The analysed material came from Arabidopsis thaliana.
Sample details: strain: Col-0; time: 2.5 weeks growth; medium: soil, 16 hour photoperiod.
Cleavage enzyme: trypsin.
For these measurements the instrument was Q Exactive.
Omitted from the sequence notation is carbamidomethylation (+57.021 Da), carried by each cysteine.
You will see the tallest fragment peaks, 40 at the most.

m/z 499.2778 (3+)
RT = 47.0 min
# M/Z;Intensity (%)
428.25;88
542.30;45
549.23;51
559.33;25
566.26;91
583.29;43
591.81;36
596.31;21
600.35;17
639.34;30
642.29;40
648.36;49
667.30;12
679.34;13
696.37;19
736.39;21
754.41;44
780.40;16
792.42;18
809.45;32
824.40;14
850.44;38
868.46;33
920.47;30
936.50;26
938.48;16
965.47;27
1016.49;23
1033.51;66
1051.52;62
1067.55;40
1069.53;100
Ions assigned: -
Ranking: unassigned
Neutral mass: 1494.812 Da